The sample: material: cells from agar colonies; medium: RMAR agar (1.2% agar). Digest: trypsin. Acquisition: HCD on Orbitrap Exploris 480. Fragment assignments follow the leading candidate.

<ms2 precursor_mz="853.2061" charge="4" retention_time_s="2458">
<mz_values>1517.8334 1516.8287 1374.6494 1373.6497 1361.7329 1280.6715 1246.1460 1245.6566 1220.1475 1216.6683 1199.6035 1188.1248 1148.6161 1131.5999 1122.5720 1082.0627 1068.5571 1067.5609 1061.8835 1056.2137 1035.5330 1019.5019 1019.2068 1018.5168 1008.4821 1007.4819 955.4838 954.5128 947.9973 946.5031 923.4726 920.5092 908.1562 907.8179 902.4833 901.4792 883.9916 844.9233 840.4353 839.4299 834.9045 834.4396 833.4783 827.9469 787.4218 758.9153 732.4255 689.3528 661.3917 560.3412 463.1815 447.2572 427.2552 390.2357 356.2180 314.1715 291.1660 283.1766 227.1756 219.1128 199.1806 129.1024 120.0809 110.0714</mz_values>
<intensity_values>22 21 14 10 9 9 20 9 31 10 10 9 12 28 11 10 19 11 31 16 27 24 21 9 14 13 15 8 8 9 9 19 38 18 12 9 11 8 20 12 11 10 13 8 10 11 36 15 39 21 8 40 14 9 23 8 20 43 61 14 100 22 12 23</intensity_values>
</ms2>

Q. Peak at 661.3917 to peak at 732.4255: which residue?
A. Subtraction gives 71.0338, which matches the residue mass of alanine (A) (71.0371).

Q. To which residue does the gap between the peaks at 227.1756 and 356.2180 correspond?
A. Peak-to-peak difference 129.0424; matches glutamate (E), residue mass 129.0426.

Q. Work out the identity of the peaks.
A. y3 +GSK (291.1660), y4 +V (390.2357), y5 +G (447.2572), y6 +I (560.3412), y7 +T (661.3917), y8 +A (732.4255), y9 +T (833.4783), y10 +S (920.5092), y11 +D (1035.5330), y12 +I (1148.6161), y16 (1516.8287), y16++ (758.9153), y18++ +IH (883.9916), y24++ (1220.1475), y27+++ +PGK (907.8179), y31+++ (1061.8835), b2 +LL (227.1756), b3 +E (356.2180), b4 +A (427.2552), b6 +FD (689.3528), b20++ (1082.0627), b21++ +V (1131.5999), b22++ +I (1188.1248), b23++ +D (1245.6566), y1-H2O (129.1024), y10-H2O (902.4833), y11-NH3 (1018.5168), b24-NH3++ (1280.6715), a2 (199.1806), internal AF (219.1128), internal PGK (283.1766), internal LEA (314.1715), internal EAFD (463.1815), H immonium (110.0714), F immonium (120.0809), y27+++ iso1 (908.1562), y16 iso1 (1517.8334)

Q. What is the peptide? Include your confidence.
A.
- LLEAFDPGKPVFDVDIHPTAVIDSTATIGVGSK - almost certain, 99%

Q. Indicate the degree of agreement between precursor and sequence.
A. Calculated m/z 853.2027 implies an error of +4.0 ppm.

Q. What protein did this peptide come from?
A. UDP-3-O-acylglucosamine N-acyltransferase (lpxD, F0RD14, Cellulophaga lytica), residues 88 to 120.

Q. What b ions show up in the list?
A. b2, b3, b4, b6, b20, b21, b22 and b23.